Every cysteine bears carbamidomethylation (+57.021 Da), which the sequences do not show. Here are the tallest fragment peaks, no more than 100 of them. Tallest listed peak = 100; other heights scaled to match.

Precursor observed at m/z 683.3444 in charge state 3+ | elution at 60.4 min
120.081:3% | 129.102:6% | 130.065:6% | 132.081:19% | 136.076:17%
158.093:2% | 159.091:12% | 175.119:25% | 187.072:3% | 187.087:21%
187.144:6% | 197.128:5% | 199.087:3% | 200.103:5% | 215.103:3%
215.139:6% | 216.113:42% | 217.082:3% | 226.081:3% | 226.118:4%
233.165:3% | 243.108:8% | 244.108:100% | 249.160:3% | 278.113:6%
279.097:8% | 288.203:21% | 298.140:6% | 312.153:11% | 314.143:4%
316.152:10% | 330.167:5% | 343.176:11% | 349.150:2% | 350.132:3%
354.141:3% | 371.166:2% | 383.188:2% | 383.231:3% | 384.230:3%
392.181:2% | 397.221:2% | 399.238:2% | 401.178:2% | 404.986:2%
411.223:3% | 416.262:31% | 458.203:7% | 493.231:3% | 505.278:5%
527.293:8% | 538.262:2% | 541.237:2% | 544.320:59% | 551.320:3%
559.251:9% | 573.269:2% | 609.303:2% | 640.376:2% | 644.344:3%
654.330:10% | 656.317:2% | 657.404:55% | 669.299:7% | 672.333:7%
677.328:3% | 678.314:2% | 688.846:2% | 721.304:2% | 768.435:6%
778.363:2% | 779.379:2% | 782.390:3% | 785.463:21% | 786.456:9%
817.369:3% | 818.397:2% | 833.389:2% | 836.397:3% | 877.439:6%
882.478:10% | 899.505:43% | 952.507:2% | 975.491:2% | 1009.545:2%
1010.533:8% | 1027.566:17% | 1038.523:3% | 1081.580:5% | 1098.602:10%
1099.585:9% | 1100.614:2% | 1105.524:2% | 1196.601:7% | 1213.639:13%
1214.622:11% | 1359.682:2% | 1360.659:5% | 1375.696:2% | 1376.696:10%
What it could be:
  GWVDTIYN[Deamidated]AQNQLQQLR (99%)
PTMs: deamidation on N8
Chemical formula: C90H138N26O29
Error: -0.5 ppm
Organism: Homo sapiens
Observed mass: 2047.011 Da
Order not shown by the fragments: G1-W2, Y7-N8
Ion assignments: {"244.108": "b2", "544.320": "y4", "657.404": "y5", "899.505": "y7", "216.113": "a2", "416.262": "y3", "175.119": "y1", "785.463": "y6", "288.203": "y2", "136.076": "immonium Y", "1027.566": "y8", "159.091": "immonium W", "312.153": "internal-DTI-18", "343.176": "b3", "1376.696": "y11", "654.330": "b6-18", "882.478": "y7-17", "316.152": "internal-VDT", "1098.602": "y9", "559.251": "b5", "1010.533": "y8-17", "279.097": "internal-YN[Deamidated]", "243.108": "internal-QN", "527.293": "y4-17", "672.333": "b6", "1196.601": "y10-17", "458.203": "b4", "768.435": "y6-17", "298.140": "internal-VDT-18", "215.139": "internal-TI", "187.144": "internal-TI-28", "200.103": "internal-AQ", "1081.580": "y9-17", "330.167": "internal-DTI", "197.128": "internal-TI-18", "314.143": "internal-AQN", "217.082": "internal-DT", "644.344": "a6", "215.103": "internal-VD", "187.072": "internal-N[Deamidated]A", "350.132": "internal-YN[Deamidated]A", "493.231": "internal-DTIY", "392.181": "internal-IYN[Deamidated]", "640.376": "y5-17", "158.093": "y1-17", "399.238": "y3-17", "541.237": "b5-18", "371.166": "internal-QNQ", "688.846": "y11^2"}

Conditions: This sample is of Homo sapiens origin. enzyme=trypsin. The peptide ions were fragmented by HCD.